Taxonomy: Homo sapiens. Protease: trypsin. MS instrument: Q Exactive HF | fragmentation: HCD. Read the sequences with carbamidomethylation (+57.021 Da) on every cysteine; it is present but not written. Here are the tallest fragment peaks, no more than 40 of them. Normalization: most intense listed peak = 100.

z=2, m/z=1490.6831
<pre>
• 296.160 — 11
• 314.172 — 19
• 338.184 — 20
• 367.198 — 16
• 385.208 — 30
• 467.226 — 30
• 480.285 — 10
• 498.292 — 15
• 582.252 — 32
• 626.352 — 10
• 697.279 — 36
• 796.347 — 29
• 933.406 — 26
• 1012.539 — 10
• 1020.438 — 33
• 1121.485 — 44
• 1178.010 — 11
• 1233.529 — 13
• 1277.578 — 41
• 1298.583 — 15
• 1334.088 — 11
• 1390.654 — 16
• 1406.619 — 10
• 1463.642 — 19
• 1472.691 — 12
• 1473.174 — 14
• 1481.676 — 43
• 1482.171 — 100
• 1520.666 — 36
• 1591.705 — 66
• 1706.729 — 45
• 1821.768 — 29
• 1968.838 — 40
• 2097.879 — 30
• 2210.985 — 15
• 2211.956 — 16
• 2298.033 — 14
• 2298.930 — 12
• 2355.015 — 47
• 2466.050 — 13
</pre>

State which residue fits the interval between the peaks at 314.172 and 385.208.
Gap of 71.036 observed, consistent with residue mass 71.037 for alanine (A).

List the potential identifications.
EALALQGSLEFDDAGGEGVTSHVDDEYR (prob. 99%)

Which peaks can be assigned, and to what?
  296.160 b3-H2O
  314.172 b3
  338.184 y2
  367.198 b4-H2O
  385.208 b4
  467.226 y3
  480.285 b5-H2O
  498.292 b5
  582.252 y4
  626.352 b6
  697.279 y5
  796.347 y6
  933.406 y7
  1012.539 b10
  1020.438 y8
  1121.485 y9
  1178.010 y22 2+
  1233.529 y23-NH3 2+
  1277.578 y11
  1298.583 y24 2+
  1334.088 y25 2+
  1390.654 y26 2+
  1406.619 y12
  1463.642 y13
  1481.676 prec-H2O 2+
  1482.171 prec-NH3 2+
  1520.666 y14
  1591.705 y15
  1706.729 y16
  1821.768 y17
  1968.838 y18
  2097.879 y19
  2210.985 y20
  2355.015 y22
  2466.050 y23-NH3

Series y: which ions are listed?
y2, y3, y4, y5, y6, y7, y8, y9, y11, y12, y13, y14, y15, y16, y17, y18, y19, y20, y22, y24, y25 and y26.

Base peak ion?
At m/z 1482.171 the ion is prec-NH3 2+, which denotes the whole peptide after loss of ammonia.

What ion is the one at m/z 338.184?
mz=338.184; ion=y2; description=the last 2 residues (YR), charge 1+